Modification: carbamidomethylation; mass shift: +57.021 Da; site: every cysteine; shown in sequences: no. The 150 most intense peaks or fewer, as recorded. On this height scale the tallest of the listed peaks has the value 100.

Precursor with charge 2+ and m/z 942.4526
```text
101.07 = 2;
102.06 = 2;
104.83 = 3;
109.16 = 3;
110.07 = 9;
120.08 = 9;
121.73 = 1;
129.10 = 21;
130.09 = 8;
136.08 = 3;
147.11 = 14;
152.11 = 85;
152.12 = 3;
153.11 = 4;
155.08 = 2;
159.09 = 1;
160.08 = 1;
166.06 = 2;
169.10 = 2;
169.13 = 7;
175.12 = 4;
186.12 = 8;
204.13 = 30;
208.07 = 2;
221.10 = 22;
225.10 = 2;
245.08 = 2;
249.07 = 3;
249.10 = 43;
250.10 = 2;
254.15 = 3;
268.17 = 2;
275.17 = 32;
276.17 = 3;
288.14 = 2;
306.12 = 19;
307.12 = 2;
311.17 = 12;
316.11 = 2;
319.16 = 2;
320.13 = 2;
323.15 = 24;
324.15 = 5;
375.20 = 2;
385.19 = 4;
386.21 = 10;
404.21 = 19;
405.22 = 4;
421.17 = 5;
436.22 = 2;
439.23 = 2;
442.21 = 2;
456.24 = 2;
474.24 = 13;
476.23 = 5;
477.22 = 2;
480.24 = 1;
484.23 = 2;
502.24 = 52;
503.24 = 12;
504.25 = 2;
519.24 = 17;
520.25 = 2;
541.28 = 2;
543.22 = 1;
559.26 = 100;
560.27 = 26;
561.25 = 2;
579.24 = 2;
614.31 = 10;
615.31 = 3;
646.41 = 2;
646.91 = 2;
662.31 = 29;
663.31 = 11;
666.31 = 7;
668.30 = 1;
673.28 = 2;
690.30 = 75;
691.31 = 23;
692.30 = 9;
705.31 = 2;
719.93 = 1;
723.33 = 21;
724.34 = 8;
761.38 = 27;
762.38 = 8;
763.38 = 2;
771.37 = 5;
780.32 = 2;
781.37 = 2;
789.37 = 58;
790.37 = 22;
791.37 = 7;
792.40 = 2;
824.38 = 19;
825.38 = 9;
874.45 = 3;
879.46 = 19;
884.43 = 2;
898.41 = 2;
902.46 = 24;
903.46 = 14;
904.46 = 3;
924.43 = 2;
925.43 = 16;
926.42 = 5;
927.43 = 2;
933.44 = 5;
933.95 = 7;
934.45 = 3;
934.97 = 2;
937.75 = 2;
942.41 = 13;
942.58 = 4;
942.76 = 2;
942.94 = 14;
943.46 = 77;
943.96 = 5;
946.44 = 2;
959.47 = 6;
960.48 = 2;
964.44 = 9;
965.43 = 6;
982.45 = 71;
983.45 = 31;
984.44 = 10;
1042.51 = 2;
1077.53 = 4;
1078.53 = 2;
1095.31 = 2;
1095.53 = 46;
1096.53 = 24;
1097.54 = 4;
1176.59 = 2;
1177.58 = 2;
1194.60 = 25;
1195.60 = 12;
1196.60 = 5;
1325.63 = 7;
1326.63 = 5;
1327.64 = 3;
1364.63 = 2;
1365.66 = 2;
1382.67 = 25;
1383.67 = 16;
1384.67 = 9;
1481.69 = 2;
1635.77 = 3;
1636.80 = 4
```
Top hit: [Gln->pyro-Glu]-QHGK[Crotonyl]GMVIGTTGFDEAGK
Posterior probability: 99%
Modified residues: cyclisation to pyroglutamate on the N-terminus and crotonylation on K4
Precursor error: +1.2 ppm
Explained intensity: 72%
Bonds covered: 16 of 17
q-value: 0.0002
From protein: 4-hydroxy-tetrahydrodipicolinate reductase (dapB, P58209)
Protein positions: 94-111
Protein's organism: Escherichia coli
Order not fixed by the main ion series: Q1-H2
Peak assignments:
immonium Q	101.07
immonium E	102.06
immonium H	110.07
immonium F	120.08
y(1)-H2O	129.10
y(1)-NH3	130.09
y(1)	147.11
y(2)-H2O	186.12
y(2)	204.13
a(2)	221.10
internal DE	245.08
b(2)	249.10
b(2) isotope	250.10
internal GK[Crotonyl]	254.15
y(3)	275.17
y(3) isotope	276.17
internal GMV	288.14
b(3)	306.12
b(3) isotope	307.12
internal GK[Crotonyl]G	311.17
internal DEA	316.11
internal GFD	320.13
internal K[Crotonyl]GM	385.19
y(4)-H2O	386.21
y(4)	404.21
y(4) isotope	405.22
internal TGFD	421.17
internal GK[Crotonyl]GM	442.21
a(4)	474.24
b(4)-H2O	484.23
b(4)	502.24
b(4) isotope	503.24
b(4) 2nd isotope	504.25
y(5)	519.24
y(5) isotope	520.25
b(5)	559.26
b(5) isotope	560.27
a(6)	662.31
a(6) isotope	663.31
y(6)	666.31
b(6)-NH3	673.28
b(6)	690.30
b(6) isotope	691.31
y(7)	723.33
b(7)-H2O	771.37
b(7)	789.37
b(7) isotope	790.37
b(7) 2nd isotope	791.37
y(8)	824.38
y(8) isotope	825.38
b(8)	902.46
b(8) isotope	903.46
b(8) 2nd isotope	904.46
y(9)	925.43
parent-H2O++	933.44
parent-H2O++ isotope	933.95
parent-H2O++ 2nd isotope	934.45
y(10)-H2O	964.44
y(10)	982.45
y(10) isotope	983.45
b(10)-H2O	1042.51
y(11)-H2O	1077.53
y(11)-H2O isotope	1078.53
y(11)	1095.53
y(11) isotope	1096.53
y(11) 2nd isotope	1097.54
y(12)-H2O	1176.59
y(12)-NH3	1177.58
y(12)	1194.60
y(12) isotope	1195.60
y(12) 2nd isotope	1196.60
y(13)	1325.63
y(13) isotope	1326.63
y(13) 2nd isotope	1327.64
b(13)	1365.66
y(14)	1382.67
y(14) isotope	1383.67
y(14) 2nd isotope	1384.67

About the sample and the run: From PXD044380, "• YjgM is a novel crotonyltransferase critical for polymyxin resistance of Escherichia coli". The sample was prepared from Escherichia coli. Sample conditions: material: whole-cell protein; genotype: wild type; extract: crotonyl-lysine peptide enrichment. Protease for the digest: trypsin. Instrument: Q Exactive; fragmentation: HCD.